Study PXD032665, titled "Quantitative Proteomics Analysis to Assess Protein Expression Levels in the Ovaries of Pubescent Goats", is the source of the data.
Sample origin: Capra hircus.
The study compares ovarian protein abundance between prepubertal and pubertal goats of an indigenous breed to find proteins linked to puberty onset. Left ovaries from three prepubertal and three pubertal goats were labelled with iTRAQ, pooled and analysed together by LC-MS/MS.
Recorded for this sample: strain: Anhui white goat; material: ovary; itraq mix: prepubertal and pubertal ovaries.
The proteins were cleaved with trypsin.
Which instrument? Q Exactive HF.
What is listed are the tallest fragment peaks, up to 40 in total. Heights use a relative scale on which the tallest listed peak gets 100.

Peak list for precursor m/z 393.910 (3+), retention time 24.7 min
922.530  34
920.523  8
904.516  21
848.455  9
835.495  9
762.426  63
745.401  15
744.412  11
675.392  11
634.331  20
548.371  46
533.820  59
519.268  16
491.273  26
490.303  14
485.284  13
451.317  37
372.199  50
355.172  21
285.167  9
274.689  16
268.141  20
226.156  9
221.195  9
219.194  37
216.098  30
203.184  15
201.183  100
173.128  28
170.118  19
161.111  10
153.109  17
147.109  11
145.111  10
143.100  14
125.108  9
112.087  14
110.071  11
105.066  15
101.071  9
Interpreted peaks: 451.317 = y_1 +K[+304.2054] | 548.371 = y_2 +P | 274.689 = y_2++ | 490.303 = y_5++ +QRF | 533.820 = y_6++ +S | 485.284 = b_4 | 173.128 = a_2 | 372.199 = int(SQR) | 519.268 = int(SQRF) | 101.071 = immonium Q | 112.087 = immonium R-NH3
Leading candidate: LSQRFPK[+304.2054] (very strong)
PTMs: an iTRAQ 8-plex tag on K7 | Formula: C47[13C]7H90N15[15N]O13 | Explained intensity: 34% | Bonds covered: 5 of 6 | Observed mass: 1178.708 Da